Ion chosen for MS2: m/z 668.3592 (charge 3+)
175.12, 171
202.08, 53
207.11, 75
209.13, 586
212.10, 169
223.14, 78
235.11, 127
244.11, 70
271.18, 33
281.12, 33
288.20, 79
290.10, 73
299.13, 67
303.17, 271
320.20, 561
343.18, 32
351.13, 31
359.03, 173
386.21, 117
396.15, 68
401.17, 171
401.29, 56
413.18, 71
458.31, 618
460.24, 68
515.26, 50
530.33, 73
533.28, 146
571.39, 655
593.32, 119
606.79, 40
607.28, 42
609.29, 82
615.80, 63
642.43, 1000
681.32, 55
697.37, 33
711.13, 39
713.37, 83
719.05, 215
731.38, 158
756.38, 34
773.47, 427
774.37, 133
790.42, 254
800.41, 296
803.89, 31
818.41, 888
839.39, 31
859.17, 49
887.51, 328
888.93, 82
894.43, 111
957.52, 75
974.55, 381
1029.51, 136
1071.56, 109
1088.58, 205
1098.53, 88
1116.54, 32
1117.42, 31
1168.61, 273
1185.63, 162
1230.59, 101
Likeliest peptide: GATRFPTSPNSNMALGLLR (prob. 90%)
PTMs: none | Formula: C86H143N27O26S | Monoisotopic mass: 2002.0418 Da | Intensity explained: 70% | Bond coverage: 14 of 18 | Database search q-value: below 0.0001 | From protein: Polyketide synthase protein (SMACR_07685, A0A8S8ZY07) | Location: 1533-1551 | Species: Sordaria macrospora | Order taken from the database: G1-R4, P6-T7
Peak assignments: 175.12 y1, 202.08 internal NS, 212.10 b3-H2O, 271.18 y2-NH3, 281.12 internal SPN-H2O, 288.20 y2, 299.13 internal SPN, 386.21 b4, 401.29 y3, 413.18 internal PNSN, 458.31 y4, 515.26 b10^2, 533.28 b5, 571.39 y5, 593.32 y11^2, 606.79 b12-H2O^2, 607.28 b12-NH3^2, 615.80 b12^2, 642.43 y6, 681.32 b13^2, 713.37 b7-H2O, 731.38 b7, 773.47 y7, 790.42 a8, 800.41 b8-H2O, 818.41 b8, 887.51 y8, 957.52 y9-NH3, 974.55 y9, 1029.51 b10, 1071.56 y10-NH3, 1088.58 y10, 1098.53 b11-H2O, 1116.54 b11, 1168.61 y11-NH3, 1185.63 y11, 1230.59 b12

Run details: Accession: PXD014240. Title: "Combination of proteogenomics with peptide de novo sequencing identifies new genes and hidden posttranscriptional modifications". Biological source: Sordaria macrospora. Experimental condition: strain: R19027 (wild type); genotype: wild type; genome: PRJNA391581; material: mycelium; time: 7 days; medium: BMM liquid medium; method: trypsin digestion, pH 8. Proteolysis was carried out with trypsin.